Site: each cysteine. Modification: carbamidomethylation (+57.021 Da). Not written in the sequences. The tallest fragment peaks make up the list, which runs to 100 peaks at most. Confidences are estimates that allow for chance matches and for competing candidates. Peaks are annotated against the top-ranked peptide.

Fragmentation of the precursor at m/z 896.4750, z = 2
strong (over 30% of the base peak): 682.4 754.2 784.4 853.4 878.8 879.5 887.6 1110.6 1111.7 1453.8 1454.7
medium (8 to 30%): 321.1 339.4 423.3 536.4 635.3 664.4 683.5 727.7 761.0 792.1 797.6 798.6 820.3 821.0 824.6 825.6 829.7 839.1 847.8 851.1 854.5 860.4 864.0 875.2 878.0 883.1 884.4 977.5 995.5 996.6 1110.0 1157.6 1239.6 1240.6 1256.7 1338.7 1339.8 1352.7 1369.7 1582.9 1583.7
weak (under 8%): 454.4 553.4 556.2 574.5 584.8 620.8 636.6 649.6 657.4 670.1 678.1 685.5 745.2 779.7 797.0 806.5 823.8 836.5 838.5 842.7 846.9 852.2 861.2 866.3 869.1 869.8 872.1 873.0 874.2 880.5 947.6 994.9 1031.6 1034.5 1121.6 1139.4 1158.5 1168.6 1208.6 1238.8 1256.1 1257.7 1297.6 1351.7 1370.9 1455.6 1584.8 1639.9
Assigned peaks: y3-H2O 321.1 | y3 339.4 | b3 423.3 | y4 454.4 | b4 536.4 | y5 553.4 | b5 635.3 | y6-H2O 664.4 | y6 682.4 | y6 13C 683.5 | y12^2 685.5 | y13^2 754.2 | b13^2 792.1 | b6 797.6 | b6 13C 798.6 | p-H2O^2 887.6 | y9-H2O 977.5 | y9 995.5 | y9 13C 996.6 | b9 1110.6 | b9 13C 1111.7 | y10 1157.6 | y10 13C 1158.5 | y11-H2O 1238.8 | b10 1239.6 | b10 13C 1240.6 | y11 1256.7 | y11 13C 1257.7 | b11 1338.7 | b11 13C 1339.8 | y12-H2O 1351.7 | y12-NH3 1352.7 | y12 1369.7 | y12 13C 1370.9 | b12 1453.8 | b12 13C 1454.7 | b13 1582.9 | b13 13C 1583.7 | b14 1639.9
What it could be:
1. VWHLVR[+6.0201]PTDEVDEGK[+6.0201] - 0.99
Monoisotopic mass: 1790.9354 Da
Error: +0.0 ppm
Cleavages seen: 11 of 14
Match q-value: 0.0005
Residues whose order the peaks leave open: V1-W2, P7-D9

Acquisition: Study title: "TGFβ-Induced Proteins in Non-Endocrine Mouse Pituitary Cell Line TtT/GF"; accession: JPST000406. The analysed material came from Mus musculus. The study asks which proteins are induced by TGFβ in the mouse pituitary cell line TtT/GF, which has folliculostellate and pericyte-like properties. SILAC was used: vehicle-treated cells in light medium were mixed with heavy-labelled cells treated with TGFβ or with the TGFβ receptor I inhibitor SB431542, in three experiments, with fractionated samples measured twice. Conditions of this sample: strain: TtT/GF; material: cultured cells; silac mix: vehicle (light) and SB431542 TGFβ receptor I inhibitor (heavy); fraction: fraction 6. The digestion used trypsin. The peptides were measured on LTQ Orbitrap. Fragments were measured at unit resolution, so match them within 0.5 m/z.